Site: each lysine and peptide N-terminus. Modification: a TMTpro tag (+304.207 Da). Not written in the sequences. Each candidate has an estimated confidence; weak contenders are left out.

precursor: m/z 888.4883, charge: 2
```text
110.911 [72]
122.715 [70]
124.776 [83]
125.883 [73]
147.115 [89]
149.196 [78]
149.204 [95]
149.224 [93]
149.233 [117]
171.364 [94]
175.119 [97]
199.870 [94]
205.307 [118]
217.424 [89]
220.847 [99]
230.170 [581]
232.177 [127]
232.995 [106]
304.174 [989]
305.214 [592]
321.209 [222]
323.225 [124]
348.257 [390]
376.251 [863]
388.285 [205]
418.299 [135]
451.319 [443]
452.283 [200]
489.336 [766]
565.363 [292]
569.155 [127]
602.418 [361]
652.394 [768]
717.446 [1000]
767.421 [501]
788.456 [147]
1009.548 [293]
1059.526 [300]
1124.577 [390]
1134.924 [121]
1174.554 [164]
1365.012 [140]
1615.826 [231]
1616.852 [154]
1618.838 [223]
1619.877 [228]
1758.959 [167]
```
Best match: ALIDYEN(+0.98)SNK [firm, 99%]
Calculated monoisotopic mass: 1774.9598 Da | Backbone bonds with an ion: 8 of 9 | Source protein: Sorting nexin-5 (Snx5, Q9D8U8) | Position in protein: 315-324 | Taxon: Mus musculus | Order not shown by the fragments: Y5-E6
Fragment annotation:
  305.214 cleaved tag
  348.257 a1
  376.251 b1
  451.319 y1
  489.336 b2
  565.363 y2
  602.418 b3
  652.394 y3
  717.446 b4
  767.421 y4
  1009.548 b6
  1059.526 y6
  1124.577 b7
  1174.554 y7

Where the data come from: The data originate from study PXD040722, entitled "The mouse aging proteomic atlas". The sample originates from Mus musculus. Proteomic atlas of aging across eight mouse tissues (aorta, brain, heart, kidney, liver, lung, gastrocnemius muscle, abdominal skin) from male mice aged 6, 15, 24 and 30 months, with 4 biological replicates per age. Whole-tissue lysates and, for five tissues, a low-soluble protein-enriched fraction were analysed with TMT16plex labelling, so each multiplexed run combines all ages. The peptides come from proteins digested with trypsin. The peptides were measured on Orbitrap Fusion Lumos.